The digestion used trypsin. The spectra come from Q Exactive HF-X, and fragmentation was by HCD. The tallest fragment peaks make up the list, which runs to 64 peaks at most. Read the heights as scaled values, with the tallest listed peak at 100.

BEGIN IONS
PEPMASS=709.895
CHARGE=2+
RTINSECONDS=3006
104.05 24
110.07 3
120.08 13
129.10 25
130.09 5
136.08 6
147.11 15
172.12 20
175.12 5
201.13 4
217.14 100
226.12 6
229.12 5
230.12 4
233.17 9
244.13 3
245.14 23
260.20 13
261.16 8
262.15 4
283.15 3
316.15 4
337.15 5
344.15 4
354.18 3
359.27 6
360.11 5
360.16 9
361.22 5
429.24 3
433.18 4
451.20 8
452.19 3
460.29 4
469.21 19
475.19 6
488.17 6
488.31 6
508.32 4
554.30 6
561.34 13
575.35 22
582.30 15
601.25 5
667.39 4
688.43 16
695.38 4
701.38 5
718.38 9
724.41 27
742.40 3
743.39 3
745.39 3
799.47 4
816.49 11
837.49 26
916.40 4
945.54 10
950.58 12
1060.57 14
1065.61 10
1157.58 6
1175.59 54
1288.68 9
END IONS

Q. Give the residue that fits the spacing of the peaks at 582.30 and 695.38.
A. That is a gap of 113.08, so it matches leucine or isoleucine (L/I) (residue mass 113.08).

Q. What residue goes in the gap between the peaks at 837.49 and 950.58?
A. For a gap of 113.09, the match is leucine or isoleucine (L/I), with residue mass 113.08.

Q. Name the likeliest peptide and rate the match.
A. (pyro)-QNKDILYTVVSR
Confidence in the match: 99%

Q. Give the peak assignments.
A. immonium Y 136.08; y1 175.12; y2 262.15; b3-NH3 337.15; b3 354.18; y3 361.22; b4-H2O 451.20; b4-NH3 452.19; y4 460.29; b4 469.21; a5 554.30; y5 561.34; b5 582.30; a6 667.39; b6 695.38; precursor-NH3^2 701.38; y6 724.41; y7 837.49; y8 950.58; y9 1065.61
Another precursor seems to contribute: MLDDEQISEVIK/2 at m/z 710.36, with y1 147.11; b2 245.14; y2 260.20; y3 359.27; b3 360.16; b4 475.19; y4 488.31; y5 575.35; y6 688.43; y7 816.49; y8 945.54; y9 1060.57; y10 1175.59; y11 1288.68